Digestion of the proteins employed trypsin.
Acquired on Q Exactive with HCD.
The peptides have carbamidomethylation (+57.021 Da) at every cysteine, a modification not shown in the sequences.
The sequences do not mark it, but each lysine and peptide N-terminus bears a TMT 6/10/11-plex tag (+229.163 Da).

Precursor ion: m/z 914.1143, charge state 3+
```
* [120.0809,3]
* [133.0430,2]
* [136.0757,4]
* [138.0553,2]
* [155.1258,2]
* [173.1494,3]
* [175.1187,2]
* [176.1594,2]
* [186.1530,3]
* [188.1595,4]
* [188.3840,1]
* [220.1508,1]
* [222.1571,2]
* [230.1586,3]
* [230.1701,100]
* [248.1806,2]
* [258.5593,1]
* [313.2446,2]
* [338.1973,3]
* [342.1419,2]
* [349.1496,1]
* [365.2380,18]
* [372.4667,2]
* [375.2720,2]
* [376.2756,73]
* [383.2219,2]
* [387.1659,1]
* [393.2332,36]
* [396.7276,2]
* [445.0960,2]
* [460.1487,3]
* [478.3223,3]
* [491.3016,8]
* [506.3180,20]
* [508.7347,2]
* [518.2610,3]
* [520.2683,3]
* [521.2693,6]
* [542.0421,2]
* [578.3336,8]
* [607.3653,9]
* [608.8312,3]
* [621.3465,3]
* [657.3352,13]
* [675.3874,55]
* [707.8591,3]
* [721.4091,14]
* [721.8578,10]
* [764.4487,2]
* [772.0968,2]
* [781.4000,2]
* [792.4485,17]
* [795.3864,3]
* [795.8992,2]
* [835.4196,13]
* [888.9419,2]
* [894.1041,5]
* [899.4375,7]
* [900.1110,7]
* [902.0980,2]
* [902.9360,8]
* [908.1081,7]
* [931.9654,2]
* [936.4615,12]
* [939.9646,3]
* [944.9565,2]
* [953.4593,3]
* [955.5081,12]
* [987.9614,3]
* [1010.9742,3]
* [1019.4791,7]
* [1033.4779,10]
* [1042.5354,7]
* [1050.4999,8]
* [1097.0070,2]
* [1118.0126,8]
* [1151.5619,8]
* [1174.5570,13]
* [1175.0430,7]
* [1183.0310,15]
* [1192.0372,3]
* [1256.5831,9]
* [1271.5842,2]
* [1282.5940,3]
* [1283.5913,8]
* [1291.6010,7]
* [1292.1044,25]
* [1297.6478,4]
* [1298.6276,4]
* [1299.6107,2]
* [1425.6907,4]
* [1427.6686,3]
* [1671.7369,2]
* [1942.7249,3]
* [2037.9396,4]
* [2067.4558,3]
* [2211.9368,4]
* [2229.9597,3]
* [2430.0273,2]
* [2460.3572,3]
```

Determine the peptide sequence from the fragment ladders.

Precursor: m/z 914.1143; charge: 3+; neutral mass: 2739.321 Da.

y series, reading in from the C-terminus, initial value water plus a proton (19.018):
y1 376.2756: +357.2578 = K(+229.16)
y2 491.3016: +115.0260 = D
y3 578.3336: +87.0320 = S
y4 675.3874: +97.0538 = P
y5 835.4196: +160.0322 = C(+57.02)
y6 936.4615: +101.0419 = T
y7 1050.4999: +114.0384 = N
y8 1151.5619: +101.0620 = T
y9 1298.6276: +147.0657 = F
y10 1427.6686: +129.0410 = E
Last y ion to MH+: 1312.66 = residues not identified by this step

Take a proton (1.007) as the start and read the b series from the N-terminus:
b1 393.2332: +392.2259 = Y with the terminal +229.16
b2 506.3180: +113.0848 = L/I
b3 607.3653: +101.0473 = T
b4 721.4091: +114.0438 = N
b5 792.4485: +71.0394 = A
b6 955.5081: +163.0596 = Y
b7 1042.5354: +87.0273 = S

b 1042.5354 plus y 1427.6686 differs from the neutral mass plus two protons by 271.13 = a gap that may be D + R (this step gives no order)

Putting the steps together: YLTNAYS[271.13 Da]EFTNTCPSDK. This is not a full sequence. Mass does not tell L from I, so L stands for either.

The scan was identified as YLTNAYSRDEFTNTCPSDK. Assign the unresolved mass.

271.13 = RD (calculated 271.128)
The whole peptide comes to 2739.322 Da, against 2739.321 measured.

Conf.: 99%
Fragment matches: 230.1701 -> tag ion, 376.2756 -> y1, 675.3874 -> y4, 393.2332 -> b1, 506.3180 -> b2, 365.2380 -> a1, 792.4485 -> b5, 1183.0310 -> b18++, 721.4091 -> b4, 835.4196 -> y5, 657.3352 -> b9++, 1174.5570 -> y18++, 955.5081 -> b6, 936.4615 -> y6, 1033.4779 -> b15++, 721.8578 -> b10++, 607.3653 -> b3, 1118.0126 -> y17++, 491.3016 -> y2, 1050.4999 -> y7, 1151.5619 -> y8, 578.3336 -> y3, 902.9360 -> b13++, 1042.5354 -> b7, 908.1081 -> precursor-H2O+++, 136.0757 -> imm(Y), 1298.6276 -> y9, 1425.6907 -> b10-NH3, 120.0809 -> imm(F), 1427.6686 -> y10, 460.1487 -> CPSD internal, 795.3864 -> b11++, 478.3223 -> a2, 338.1973 -> y4++, 953.4593 -> b14++, 764.4487 -> a5, 133.0430 -> imm(C(cam)), 944.9565 -> b14-NH3++, 349.1496 -> NAY internal